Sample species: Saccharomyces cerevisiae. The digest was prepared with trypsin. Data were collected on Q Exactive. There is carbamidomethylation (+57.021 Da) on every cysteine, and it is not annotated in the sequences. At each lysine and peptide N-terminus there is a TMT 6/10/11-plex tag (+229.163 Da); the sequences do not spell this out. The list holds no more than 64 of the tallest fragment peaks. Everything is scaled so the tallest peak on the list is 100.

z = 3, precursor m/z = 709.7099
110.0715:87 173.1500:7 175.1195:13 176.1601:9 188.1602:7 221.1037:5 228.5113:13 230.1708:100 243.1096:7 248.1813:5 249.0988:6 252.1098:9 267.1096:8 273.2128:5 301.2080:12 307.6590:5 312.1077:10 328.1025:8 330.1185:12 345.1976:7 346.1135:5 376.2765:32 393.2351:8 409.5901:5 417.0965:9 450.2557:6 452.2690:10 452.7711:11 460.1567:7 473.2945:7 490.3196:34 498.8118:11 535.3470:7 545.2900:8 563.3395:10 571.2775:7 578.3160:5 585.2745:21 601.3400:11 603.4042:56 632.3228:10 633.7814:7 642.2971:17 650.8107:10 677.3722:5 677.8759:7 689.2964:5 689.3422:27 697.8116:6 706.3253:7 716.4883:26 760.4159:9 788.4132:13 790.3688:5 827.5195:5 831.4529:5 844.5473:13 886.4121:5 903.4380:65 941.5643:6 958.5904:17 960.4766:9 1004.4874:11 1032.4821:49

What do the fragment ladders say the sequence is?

The precursor is at m/z 709.7099, its charge is 3+, and its neutral mass is 2126.108 Da.

Reading the y ions from the C-terminus, with water plus a proton (19.018) as the start:
y1 376.2765: +357.2587 = K(+229.16)
y2 490.3196: +114.0431 = N
y3 603.4042: +113.0846 = L/I
y4 716.4883: +113.0841 = L/I
y5 844.5473: +128.0590 = Q
y6 958.5904: +114.0431 = N
Spacing between the final y ion and MH+: 1168.52 = an unassigned stretch

b series, reading in from the N-terminus, initial value a proton (1.007):
b ion 545.2900: +544.2827 = a gap, perhaps E + W, after taking off the terminal +229.16
b ion 632.3228: +87.0328 = S
b ion 689.3422: +57.0194 = G
b ion 788.4132: +99.0710 = V
b ion 903.4380: +115.0248 = D
b ion 1032.4821: +129.0441 = E

From b 1032.4821, y 958.5904 and the neutral mass: 137.05 = H

These steps get as far as [544.2827 Da]SGVDEHNQLLNK, leaving the gaps open. L is written for L/I.

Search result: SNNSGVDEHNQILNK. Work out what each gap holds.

Gap 544.2827 -> (+229.16)-SNN (544.281)
The whole peptide comes to 2126.112 Da, against 2126.108 measured.

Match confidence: high, 99%
Peak assignments: 110.0715 imm H, 230.1708 intact tag, 243.1096 internal NQ, 249.0988 internal EH-H2O, 252.1098 internal HN, 267.1096 internal EH, 376.2765 y1, 473.2945 y2-NH3, 490.3196 y2, 545.2900 b3, 585.2745 b9²⁺, 603.4042 y3, 632.3228 b4, 633.7814 b10-NH3²⁺, 642.2971 b10²⁺, 689.3422 b5, 697.8116 b11-NH3²⁺, 706.3253 b11²⁺, 716.4883 y4, 760.4159 a6, 788.4132 b6, 827.5195 y5-NH3, 844.5473 y5, 886.4121 b7-NH3, 903.4380 b7, 941.5643 y6-NH3, 958.5904 y6, 1004.4874 a8, 1032.4821 b8